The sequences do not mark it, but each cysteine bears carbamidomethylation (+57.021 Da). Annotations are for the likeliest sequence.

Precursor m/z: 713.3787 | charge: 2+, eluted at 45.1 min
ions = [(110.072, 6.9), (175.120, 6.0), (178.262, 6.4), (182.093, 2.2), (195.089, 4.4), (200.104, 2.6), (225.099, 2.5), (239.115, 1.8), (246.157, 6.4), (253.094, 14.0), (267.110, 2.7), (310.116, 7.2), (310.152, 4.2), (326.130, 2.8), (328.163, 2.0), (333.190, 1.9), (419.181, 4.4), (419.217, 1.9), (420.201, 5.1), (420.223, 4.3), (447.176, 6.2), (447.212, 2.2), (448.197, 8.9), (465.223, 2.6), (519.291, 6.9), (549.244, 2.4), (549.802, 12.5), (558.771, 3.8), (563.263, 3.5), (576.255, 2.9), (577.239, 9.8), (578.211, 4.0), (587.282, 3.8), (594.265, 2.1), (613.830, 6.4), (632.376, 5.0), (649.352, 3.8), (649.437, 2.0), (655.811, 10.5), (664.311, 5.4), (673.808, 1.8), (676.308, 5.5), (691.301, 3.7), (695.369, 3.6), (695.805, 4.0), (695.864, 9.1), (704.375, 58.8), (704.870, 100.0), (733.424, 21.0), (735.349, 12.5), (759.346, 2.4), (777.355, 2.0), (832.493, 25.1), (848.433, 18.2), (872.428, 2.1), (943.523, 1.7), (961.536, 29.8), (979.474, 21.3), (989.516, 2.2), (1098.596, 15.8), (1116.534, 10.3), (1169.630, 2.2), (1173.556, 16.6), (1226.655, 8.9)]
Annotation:
175.120: y1 +R
333.190: y3 +GT
420.223: y4 +S
519.291: y5 +V
632.376: y6 +I
733.424: y7 +T
832.493: y8 +V
961.536: y9 +E
1098.596: y10 +H
549.802: y10^2
1169.630: y11 +A
1226.655: y12 +G
613.830: y12^2
649.352: y13^2 +A
200.104: b2 +QA
328.163: b4 +GA
465.223: b5 +H
594.265: b6 +E
943.523: y9-18
182.093: b2-18
239.115: b3-18
310.152: b4-18
447.212: b5-18
448.197: b5-17
576.255: b6-18
577.239: b6-17
676.308: b7-17
777.355: b8-17
989.516: b10-17
704.375: prec-18^2
704.870: prec-17^2
267.110: internal-HE
110.072: H immonium
Rank 1: QAGAHEVTIVSGTR
P(correct): 99%
Chemical formula: C59H100N20O21
Mass error: +4.0 ppm
Bond coverage: 12 of 13
Protein match: Molybdopterin-guanine dinucleotide biosynthesis protein (mobB, Q2K7J9)
Protein positions: 59-72
Order not fixed by the main ion series: G12-T13
Further peaks fit a co-eluting peptide: DHGHMLATGMEAR [z=2] - y2 246.157, b2 253.094, b3 310.116, b4 447.176, y5 563.263, y6 664.311, b6 691.301, y7 735.349, y8 848.433, y9 979.474, y10 1116.534, y11 1173.556

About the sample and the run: Biological source: Rhizobium etli CFN 42. The sample: strain: CFN42; material: bacteroids from root nodules; setting: symbiosis with Phaseolus vulgaris; time: 18 days post-inoculation. Digestion of the proteins employed trypsin. Run on LTQ, fragmented with HCD.